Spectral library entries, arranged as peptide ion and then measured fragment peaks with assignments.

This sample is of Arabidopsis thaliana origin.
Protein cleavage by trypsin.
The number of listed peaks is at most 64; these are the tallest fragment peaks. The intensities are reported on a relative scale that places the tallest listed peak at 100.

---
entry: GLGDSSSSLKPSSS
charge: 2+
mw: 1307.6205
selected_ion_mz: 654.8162
mz: [1138.518,1120.526,1081.503,1020.471,966.468,947.470,945.428,923.417,905.455,896.938,879.438,860.436,812.908,804.390,794.376,792.407,786.366,774.400,768.353,762.364,737.362,705.375,687.362,660.328,645.809,636.313,634.266,618.348,616.257,598.250,561.258,510.740,505.262,480.170,445.237,444.209,430.191,422.213,412.181,377.167,359.202,359.155,357.176,343.161,315.111,297.155,269.123,260.087,258.144,246.155,244.092,242.185,228.134,216.098,204.134,198.087,193.082,185.092,175.119,175.071,173.055,171.112,157.081,143.118]
intensity: [95,8,23,67,55,20,17,11,15,7,60,20,24,9,26,58,11,11,9,14,11,37,8,22,26,10,8,24,13,9,23,29,55,9,10,8,9,9,9,83,27,9,10,19,8,9,11,14,8,17,9,10,19,12,11,20,9,17,9,12,8,52,8,100]
label: ["y(12)+",null,"y(11)+",null,"y(10)+",null,null,null,null,null,"y(9)+",null,null,null,null,"y(8)+","b(9)-H2O+","y(8)-H2O+",null,null,null,"y(7)+","y(7)-H2O+",null,"prec-H2O++",null,null,"y(6)+",null,null,null,null,"y(5)+",null,null,null,"b(5)+",null,"b(5)-H2O+","y(4)+",null,"y(4)-H2O+",null,"b(4)+",null,null,null,"int(GDS)",null,null,null,"int(LK)","b(3)+",null,null,null,"y(2)+","int(PS)",null,"y(2)-H2O+","int(GD)","b(2)+",null,"a(2)+"]
Conf.: confident, 99%

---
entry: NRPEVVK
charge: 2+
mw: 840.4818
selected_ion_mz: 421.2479
mz: [704.353,695.384,667.386,640.345,625.300,596.315,571.345,568.317,557.275,497.246,493.209,480.215,478.242,469.249,412.735,403.229,391.212,384.549,300.178,271.150,264.644,257.138,254.125,246.181,228.172,217.133,195.075,187.143,185.075,183.112,175.119,173.128,151.106,149.023,147.113,141.724]
intensity: [5,56,34,4,3,100,5,20,8,76,3,3,3,4,8,2,2,2,26,12,2,2,10,13,3,2,2,2,2,2,8,3,1,1,35,1]
label: [null,"b(6)+","a(6)+",null,null,"b(5)+","y(5)+","a(5)+",null,"b(4)+",null,"b(4)-NH3+",null,"a(4)+","prec-NH3++",null,null,null,null,"b(2)+",null,null,"b(2)-NH3+","y(2)+","y(2)-H2O+",null,null,null,null,null,null,null,null,null,"y(1)+",null]
Conf.: probable, 90%

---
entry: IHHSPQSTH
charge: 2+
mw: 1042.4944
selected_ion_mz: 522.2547
mz: [966.287,961.736,793.363,775.352,656.302,569.264,465.714,417.035,397.182,396.183,388.210,362.026,361.027,360.030,346.975,344.977,303.053,301.059,299.062,283.049,282.053,281.050,251.150,234.125,225.098,225.043,223.156,223.064,185.279,178.135,169.052,168.052,167.055,166.061,156.077,151.042,149.045]
intensity: [6,5,45,7,23,28,24,29,6,4,6,4,7,6,28,6,2,100,71,7,5,4,40,23,5,6,5,3,2,3,5,1,15,22,25,2,13]
label: [null,null,"y(7)+","y(7)-H2O+","y(6)+","y(5)+","y(8)++",null,"y(7)++",null,"b(3)+",null,null,null,null,null,null,null,null,null,null,null,"b(2)+",null,null,null,"a(2)+",null,null,null,null,null,null,null,"y(1)+",null,null]
Conf.: confident, 99%